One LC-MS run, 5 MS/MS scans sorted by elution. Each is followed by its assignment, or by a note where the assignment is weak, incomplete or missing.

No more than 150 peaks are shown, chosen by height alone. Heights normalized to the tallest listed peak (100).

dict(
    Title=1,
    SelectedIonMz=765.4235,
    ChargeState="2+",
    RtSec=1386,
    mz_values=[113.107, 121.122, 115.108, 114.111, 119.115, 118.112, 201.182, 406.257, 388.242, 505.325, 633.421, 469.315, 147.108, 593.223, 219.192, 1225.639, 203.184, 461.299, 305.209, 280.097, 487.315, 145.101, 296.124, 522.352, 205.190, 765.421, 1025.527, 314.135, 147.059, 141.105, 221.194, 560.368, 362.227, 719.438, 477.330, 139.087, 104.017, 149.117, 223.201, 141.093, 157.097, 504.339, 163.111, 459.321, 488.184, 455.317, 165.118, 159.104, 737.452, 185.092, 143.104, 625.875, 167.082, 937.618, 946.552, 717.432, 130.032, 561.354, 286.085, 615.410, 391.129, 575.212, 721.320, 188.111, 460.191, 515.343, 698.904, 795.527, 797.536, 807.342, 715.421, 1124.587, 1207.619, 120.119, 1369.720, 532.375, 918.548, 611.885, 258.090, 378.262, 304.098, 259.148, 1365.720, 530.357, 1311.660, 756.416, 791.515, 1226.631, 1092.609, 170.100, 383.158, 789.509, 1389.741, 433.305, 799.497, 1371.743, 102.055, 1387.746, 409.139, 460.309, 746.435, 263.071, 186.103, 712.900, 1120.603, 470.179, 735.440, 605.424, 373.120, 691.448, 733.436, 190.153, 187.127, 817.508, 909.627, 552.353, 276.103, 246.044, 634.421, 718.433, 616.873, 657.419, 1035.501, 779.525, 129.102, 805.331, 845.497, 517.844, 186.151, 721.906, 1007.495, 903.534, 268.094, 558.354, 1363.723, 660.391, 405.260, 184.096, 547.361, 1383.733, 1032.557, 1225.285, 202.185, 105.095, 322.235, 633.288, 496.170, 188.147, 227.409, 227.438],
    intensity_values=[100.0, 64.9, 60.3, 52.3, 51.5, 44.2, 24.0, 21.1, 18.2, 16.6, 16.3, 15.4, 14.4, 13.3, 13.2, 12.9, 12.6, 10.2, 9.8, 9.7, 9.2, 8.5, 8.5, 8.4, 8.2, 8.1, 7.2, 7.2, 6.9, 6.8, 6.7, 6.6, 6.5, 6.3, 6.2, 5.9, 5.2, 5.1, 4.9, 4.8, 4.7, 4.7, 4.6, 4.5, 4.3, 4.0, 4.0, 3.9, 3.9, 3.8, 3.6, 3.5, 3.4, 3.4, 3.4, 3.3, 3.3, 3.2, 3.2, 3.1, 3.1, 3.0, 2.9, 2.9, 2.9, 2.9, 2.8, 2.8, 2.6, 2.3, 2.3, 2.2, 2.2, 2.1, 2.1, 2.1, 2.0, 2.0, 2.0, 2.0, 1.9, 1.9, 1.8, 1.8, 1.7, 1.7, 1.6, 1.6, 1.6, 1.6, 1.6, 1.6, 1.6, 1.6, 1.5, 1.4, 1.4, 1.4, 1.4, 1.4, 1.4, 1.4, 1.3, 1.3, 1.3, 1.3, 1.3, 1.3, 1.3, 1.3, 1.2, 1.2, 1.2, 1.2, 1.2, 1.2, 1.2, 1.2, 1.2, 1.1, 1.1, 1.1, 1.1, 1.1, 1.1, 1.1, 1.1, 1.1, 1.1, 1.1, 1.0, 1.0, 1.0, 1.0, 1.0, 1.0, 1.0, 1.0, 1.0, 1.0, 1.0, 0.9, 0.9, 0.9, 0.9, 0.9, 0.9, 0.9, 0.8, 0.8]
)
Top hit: [iTRAQ8plex]-TVK[iTRAQ8plex]PSEC[Propionamide]S
Match probability: 90%
Alternatives: none
Calculated monoisotopic mass: 1528.8381 Da
Bonds covered: 7 of 7
Fragment ions: 102.055 (immonium E), 113.107 (reporter ion), 114.111 (reporter ion), 115.108 (reporter ion), 118.112 (reporter ion), 119.115 (reporter ion), 120.119 (reporter ion), 121.122 (reporter ion), 280.097 (y2+), 296.124 (internal PSE-H2O), 305.209 (intact tag), 314.135 (internal PSE), 378.262 (a1+), 391.129 (y3-H2O+), 406.257 (b1+), 409.139 (y3+), 477.330 (a2+), 487.315 (b2-H2O+), 496.170 (y4+), 505.325 (b2+), 517.844 (b4++), 552.353 (b5-H2O++), 561.354 (b5++), 575.212 (y5-H2O+), 593.223 (y5+), 616.873 (b6-H2O++), 625.875 (b6++), 712.900 (b7++), 746.435 (internal K[iTRAQ8plex]PSE), 756.416 (parent-H2O++), 765.421 (parent++), 909.627 (a3+), 937.618 (b3+), 1007.495 (y6-H2O+), 1025.527 (y6+), 1124.587 (y7+)

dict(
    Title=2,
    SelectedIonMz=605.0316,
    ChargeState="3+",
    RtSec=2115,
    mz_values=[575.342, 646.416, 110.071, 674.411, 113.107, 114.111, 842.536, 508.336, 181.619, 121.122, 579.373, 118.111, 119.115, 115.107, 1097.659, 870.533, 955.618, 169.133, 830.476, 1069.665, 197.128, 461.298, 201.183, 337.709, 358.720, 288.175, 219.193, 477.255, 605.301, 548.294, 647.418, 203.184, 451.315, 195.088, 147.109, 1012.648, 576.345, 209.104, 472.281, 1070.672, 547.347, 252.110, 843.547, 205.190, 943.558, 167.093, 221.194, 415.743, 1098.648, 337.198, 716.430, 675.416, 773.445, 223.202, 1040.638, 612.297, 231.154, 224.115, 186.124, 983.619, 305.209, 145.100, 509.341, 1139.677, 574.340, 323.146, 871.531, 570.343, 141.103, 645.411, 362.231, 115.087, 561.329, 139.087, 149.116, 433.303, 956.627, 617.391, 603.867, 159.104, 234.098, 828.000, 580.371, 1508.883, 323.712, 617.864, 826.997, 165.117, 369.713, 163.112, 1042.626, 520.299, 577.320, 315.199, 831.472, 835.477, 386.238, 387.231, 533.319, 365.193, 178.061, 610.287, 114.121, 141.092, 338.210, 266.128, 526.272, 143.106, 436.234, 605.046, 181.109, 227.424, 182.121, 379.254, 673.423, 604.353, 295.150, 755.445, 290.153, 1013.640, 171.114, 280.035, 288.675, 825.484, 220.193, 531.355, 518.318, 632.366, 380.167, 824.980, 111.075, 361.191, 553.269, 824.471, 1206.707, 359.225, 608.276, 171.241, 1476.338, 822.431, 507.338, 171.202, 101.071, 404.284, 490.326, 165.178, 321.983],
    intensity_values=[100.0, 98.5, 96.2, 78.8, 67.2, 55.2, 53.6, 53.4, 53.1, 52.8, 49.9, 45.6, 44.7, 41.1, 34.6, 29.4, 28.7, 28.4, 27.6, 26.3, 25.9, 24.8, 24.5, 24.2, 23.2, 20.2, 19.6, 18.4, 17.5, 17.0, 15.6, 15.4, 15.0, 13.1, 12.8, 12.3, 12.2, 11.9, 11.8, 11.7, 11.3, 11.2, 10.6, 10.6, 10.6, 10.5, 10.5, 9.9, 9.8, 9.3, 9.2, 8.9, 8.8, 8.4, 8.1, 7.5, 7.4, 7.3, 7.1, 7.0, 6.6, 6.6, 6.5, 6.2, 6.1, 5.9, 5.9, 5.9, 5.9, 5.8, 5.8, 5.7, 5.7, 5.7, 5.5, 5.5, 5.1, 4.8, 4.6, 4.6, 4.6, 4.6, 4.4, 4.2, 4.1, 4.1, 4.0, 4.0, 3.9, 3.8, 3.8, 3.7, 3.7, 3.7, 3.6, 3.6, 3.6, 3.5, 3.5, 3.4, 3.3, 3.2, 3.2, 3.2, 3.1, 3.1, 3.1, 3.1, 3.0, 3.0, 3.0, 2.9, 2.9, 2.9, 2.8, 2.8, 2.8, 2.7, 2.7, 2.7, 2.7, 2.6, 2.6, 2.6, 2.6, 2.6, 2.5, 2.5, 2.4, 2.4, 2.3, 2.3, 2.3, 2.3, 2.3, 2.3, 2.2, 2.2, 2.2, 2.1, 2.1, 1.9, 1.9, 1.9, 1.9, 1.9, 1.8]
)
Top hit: unassigned

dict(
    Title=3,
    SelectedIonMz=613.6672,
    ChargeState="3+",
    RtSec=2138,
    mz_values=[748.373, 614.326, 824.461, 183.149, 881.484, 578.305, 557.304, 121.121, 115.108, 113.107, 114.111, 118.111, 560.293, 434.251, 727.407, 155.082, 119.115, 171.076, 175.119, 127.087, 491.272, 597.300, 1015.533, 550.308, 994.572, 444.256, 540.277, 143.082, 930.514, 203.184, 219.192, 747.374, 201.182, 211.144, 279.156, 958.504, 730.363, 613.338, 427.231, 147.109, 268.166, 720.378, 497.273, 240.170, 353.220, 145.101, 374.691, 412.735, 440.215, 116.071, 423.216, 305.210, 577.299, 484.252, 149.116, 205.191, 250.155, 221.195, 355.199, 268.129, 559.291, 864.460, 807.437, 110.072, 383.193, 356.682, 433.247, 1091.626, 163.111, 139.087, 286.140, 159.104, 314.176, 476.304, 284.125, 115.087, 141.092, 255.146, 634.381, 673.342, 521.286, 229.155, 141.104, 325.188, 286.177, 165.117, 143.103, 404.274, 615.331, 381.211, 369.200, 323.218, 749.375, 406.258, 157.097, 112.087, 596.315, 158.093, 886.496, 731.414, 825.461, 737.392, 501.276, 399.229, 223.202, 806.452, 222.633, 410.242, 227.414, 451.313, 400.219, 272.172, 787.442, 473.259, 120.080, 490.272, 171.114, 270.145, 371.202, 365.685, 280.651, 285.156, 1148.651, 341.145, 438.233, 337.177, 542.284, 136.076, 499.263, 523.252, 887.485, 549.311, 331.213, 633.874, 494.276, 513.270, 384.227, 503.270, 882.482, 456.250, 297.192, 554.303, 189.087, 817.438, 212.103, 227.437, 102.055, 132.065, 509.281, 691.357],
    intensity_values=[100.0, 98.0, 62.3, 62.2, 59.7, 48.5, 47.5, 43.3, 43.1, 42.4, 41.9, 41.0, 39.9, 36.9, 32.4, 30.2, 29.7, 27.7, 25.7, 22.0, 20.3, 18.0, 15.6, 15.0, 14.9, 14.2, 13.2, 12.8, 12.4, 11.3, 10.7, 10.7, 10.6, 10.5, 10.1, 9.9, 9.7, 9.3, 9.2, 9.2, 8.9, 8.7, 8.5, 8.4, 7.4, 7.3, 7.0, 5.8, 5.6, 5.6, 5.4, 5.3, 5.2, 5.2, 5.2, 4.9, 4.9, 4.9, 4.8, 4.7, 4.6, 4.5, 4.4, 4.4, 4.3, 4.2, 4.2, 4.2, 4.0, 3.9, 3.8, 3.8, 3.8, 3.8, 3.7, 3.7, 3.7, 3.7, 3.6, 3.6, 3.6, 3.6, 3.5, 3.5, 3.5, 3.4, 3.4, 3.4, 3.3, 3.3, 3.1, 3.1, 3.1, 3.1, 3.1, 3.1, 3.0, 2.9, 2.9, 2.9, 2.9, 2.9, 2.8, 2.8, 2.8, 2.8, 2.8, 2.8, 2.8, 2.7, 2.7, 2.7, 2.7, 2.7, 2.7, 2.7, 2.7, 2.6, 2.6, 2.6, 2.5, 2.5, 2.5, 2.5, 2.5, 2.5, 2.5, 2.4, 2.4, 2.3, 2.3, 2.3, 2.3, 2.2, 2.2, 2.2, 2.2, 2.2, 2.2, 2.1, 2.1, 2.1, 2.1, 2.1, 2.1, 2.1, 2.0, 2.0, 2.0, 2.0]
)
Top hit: [iTRAQ8plex]-EGSP[Oxidation]GPLGPIGP[Oxidation]P[Oxidation]GVR
Match probability: 75%
Alternatives: something else (prob. 25%)
Fragment ions: 102.055 (immonium E), 112.087 (immonium R-NH3), 113.107 (reporter ion), 114.111 (reporter ion), 115.108 (reporter ion), 118.111 (reporter ion), 119.115 (reporter ion), 121.121 (reporter ion), 127.087 (internal GP-CO), 143.082 (internal P[Oxidation]G-CO), 155.082 (internal GP), 157.097 (internal GV), 158.093 (y1-NH3+), 171.076 (internal P[Oxidation]G), 171.114 (internal LG), 175.119 (y1+), 183.149 (internal PL-CO), 211.144 (internal PL), 222.633 (y4++), 268.129 (internal P[Oxidation]GP), 268.166 (internal GPL), 270.145 (internal P[Oxidation]GV), 279.156 (y5++), 284.125 (internal GP[Oxidation]P[Oxidation]), 305.210 (intact tag), 314.176 (y3-NH3+), 325.188 (internal GPLG), 331.213 (y3+), 341.145 (internal GP[Oxidation]P[Oxidation]G), 381.211 (internal P[Oxidation]GPL), 383.193 (internal P[Oxidation]P[Oxidation]GV), 406.258 (a1+), 412.735 (y8++), 427.231 (y4-NH3+), 434.251 (b1+), 438.233 (internal P[Oxidation]GPLG), 444.256 (y4+), 473.259 (b2-H2O+), 491.272 (b2+), 540.277 (y5-NH3+), 550.308 (a3+), 557.304 (y5+), 560.293 (b3-H2O+), 578.305 (b3+), 597.300 (y6-NH3+), 673.342 (b4-H2O+), 691.357 (b4+), 720.378 (a5+), 727.407 (y7+), 730.363 (b5-H2O+), 748.373 (b5+), 749.375 (b5+ isotope), 807.437 (y8-NH3+), 824.461 (y8+), 825.461 (y8+ isotope), 864.460 (y9-NH3+), 881.484 (y9+), 882.482 (y9+ isotope), 930.514 (a7+), 958.504 (b7+), 994.572 (y10+), 1015.533 (b8+), 1091.626 (y11+), 1148.651 (y12+)

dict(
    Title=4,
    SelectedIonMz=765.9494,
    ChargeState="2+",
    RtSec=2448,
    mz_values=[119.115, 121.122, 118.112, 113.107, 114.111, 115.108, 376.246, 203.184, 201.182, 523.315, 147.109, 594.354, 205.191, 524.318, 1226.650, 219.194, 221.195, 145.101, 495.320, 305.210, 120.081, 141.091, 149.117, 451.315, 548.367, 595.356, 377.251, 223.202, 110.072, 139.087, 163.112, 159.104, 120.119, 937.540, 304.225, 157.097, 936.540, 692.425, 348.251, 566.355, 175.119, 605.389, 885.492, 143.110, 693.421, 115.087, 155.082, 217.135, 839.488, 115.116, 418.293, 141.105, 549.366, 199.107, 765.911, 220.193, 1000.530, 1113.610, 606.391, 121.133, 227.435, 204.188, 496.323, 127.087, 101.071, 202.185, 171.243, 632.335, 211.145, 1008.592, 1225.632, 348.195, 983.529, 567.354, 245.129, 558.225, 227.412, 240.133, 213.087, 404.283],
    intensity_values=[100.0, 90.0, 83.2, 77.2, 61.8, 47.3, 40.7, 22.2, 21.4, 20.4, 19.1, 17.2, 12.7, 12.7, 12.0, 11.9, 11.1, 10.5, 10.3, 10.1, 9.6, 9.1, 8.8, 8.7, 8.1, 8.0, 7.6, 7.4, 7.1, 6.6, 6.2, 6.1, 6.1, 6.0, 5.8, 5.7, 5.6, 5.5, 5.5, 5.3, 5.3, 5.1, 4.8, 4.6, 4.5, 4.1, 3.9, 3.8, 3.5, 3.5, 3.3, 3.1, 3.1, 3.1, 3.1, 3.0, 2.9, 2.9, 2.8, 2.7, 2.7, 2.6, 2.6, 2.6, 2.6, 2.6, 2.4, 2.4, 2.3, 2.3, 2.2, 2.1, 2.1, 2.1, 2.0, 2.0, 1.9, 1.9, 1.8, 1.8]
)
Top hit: [iTRAQ8plex]-AFAPFSGPK[iTRAQ8plex] with an M+1 precursor
Match probability: 99%
Alternatives: none
Calculated monoisotopic mass: 1528.8863 Da
Bonds covered: 8 of 8
Taxon: Capra hircus
Fragment ions: 113.107 (reporter ion), 114.111 (reporter ion), 115.108 (reporter ion), 115.116 (reporter ion), 118.112 (reporter ion), 119.115 (reporter ion), 120.119 (reporter ion), 121.122 (reporter ion), 305.210 (intact tag), 348.251 (a1+), 376.246 (b1+), 377.251 (b1+ isotope), 451.315 (y1+), 495.320 (a2+), 496.323 (a2+ isotope), 523.315 (b2+), 524.318 (b2+ isotope), 548.367 (y2+), 549.366 (y2+ isotope), 566.355 (a3+), 567.354 (a3+ isotope), 594.354 (b3+), 595.356 (b3+ isotope), 605.389 (y3+), 606.391 (y3+ isotope), 692.425 (y4+), 839.488 (y5+), 936.540 (y6+), 937.540 (y6+ isotope)

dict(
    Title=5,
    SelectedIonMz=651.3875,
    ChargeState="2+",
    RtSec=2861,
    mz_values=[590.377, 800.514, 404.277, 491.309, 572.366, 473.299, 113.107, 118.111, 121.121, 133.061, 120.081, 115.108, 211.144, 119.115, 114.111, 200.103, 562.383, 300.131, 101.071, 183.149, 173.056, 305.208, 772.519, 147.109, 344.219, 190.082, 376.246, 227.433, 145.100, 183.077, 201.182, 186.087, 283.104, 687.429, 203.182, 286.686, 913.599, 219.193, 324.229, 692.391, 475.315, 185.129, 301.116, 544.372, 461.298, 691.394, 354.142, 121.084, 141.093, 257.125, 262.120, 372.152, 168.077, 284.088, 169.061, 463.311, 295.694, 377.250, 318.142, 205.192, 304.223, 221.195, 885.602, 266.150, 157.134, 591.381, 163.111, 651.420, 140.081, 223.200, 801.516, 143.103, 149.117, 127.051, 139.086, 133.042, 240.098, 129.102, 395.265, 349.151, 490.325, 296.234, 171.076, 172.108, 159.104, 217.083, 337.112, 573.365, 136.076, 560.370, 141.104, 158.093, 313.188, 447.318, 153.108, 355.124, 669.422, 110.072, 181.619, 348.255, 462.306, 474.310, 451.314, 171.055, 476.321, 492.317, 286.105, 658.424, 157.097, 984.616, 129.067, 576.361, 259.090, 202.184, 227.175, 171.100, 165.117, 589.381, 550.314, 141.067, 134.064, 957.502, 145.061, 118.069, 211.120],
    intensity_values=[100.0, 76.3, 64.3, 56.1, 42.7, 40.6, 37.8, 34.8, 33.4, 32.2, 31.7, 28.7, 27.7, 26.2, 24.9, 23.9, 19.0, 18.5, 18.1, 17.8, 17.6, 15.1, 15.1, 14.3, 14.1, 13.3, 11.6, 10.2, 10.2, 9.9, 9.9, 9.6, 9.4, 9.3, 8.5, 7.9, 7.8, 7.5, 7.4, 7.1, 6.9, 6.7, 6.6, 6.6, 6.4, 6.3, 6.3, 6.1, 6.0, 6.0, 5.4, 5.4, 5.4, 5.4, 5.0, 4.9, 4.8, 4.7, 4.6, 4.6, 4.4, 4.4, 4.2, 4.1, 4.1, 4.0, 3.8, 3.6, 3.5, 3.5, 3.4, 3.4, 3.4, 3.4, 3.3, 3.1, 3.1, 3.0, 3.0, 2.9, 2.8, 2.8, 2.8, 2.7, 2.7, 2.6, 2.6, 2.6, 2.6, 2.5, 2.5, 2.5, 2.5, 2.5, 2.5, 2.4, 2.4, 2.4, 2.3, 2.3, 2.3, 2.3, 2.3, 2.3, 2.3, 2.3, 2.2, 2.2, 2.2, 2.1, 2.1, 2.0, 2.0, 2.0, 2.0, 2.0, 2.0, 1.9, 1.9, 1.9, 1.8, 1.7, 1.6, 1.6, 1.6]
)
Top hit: [iTRAQ8plex]-VSVPLIAQGN
Match probability: 99%
Alternatives: none
Calculated monoisotopic mass: 1300.7658 Da
Bonds covered: 9 of 9
Fragment ions: 101.071 (immonium Q), 113.107 (reporter ion), 114.111 (reporter ion), 115.108 (reporter ion), 118.111 (reporter ion), 119.115 (reporter ion), 121.121 (reporter ion), 133.061 (y1+), 134.064 (y1+ isotope), 157.134 (internal IA-CO), 158.093 (internal QG-CO), 172.108 (internal AQ-CO), 173.056 (y2-NH3+), 183.149 (internal PL-CO), 185.129 (internal IA), 186.087 (internal QG), 190.082 (y2+), 200.103 (internal AQ), 211.144 (internal PL), 227.175 (internal LI), 257.125 (internal AQG), 300.131 (y3-H2O+), 301.116 (y3-NH3+), 305.208 (intact tag), 313.188 (internal IAQ), 318.142 (y3+), 324.229 (internal PLI), 372.152 (y4-NH3+), 395.265 (internal PLIA), 404.277 (b1+), 463.311 (a2+), 473.299 (b2-H2O+), 491.309 (b2+), 562.383 (a3+), 572.366 (b3-H2O+), 573.365 (b3-H2O+ isotope), 590.377 (b3+), 591.381 (b3+ isotope), 669.422 (b4-H2O+), 687.429 (b4+), 772.519 (a5+), 800.514 (b5+), 801.516 (b5+ isotope), 885.602 (a6+), 913.599 (b6+), 984.616 (b7+)

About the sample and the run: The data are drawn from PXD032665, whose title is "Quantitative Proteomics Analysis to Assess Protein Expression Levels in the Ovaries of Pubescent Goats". The sample is from Capra hircus. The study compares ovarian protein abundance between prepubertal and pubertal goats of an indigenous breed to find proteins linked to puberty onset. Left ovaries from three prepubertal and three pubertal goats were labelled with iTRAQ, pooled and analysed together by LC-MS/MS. Experimental condition: strain: Anhui white goat; material: ovary; itraq mix: prepubertal and pubertal ovaries. Proteins were proteolysed with trypsin. Instrument: Q Exactive HF.